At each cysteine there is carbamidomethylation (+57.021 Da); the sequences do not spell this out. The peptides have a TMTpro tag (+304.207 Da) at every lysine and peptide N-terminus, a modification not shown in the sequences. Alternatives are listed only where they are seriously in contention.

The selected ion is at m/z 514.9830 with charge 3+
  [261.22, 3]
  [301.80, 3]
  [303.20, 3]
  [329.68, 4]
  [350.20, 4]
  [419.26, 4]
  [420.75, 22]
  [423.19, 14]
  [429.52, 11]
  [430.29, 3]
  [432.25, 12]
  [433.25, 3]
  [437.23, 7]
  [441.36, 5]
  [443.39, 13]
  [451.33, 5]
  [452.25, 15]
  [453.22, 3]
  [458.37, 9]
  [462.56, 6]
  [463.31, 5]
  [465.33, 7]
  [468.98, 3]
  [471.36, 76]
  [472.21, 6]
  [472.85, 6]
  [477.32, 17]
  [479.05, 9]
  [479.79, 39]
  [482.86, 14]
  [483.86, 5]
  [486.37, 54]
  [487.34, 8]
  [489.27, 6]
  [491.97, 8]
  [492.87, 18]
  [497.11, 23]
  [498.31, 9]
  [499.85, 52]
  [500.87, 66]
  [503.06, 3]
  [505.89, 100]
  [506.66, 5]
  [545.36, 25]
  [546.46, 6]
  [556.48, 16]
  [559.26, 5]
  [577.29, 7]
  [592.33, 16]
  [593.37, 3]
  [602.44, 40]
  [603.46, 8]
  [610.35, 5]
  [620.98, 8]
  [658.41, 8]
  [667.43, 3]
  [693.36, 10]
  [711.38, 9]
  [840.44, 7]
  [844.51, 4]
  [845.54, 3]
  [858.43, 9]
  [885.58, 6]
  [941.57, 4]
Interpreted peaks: [(303.20, "y2+"), (432.25, "y3+"), (545.36, "y4+"), (658.41, "y5+"), (329.68, "y5++"), (844.51, "y6+"), (423.19, "y6++"), (941.57, "y7+"), (471.36, "y7++"), (489.27, "b2+"), (602.44, "b3+"), (885.58, "b5+"), (443.39, "b5++"), (499.85, "b6++"), (556.48, "b7++"), (620.98, "b8++"), (433.25, "y3+ M+1"), (546.46, "y4+ M+1"), (603.46, "b3+ M+1")]
Assignment: ALLPWLLEQR
Confidence: 0.99
Modified residues: only the fixed ones
Formula: C67[13C]7H120N16[15N]2O17
Error: +1.1 ppm
Cleavages seen: 7 of 9
Protein match: tRNA (uracil-5-)-methyltransferase homolog A (TRMT2A, Q8IZ69)
Location: 208-217
Measured neutral mass: 1541.927 Da
Residues whose order the peaks leave open: A1-L2, Q9-R10

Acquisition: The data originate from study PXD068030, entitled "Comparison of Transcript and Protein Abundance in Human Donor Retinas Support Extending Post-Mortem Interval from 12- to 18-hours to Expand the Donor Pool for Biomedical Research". Organism(s): Homo sapiens. Enzyme used for proteolysis: trypsin. The instrument was Orbitrap Eclipse, and the fragmentation method was CID. Low-resolution MS/MS; allow 0.5 m/z on fragment masses.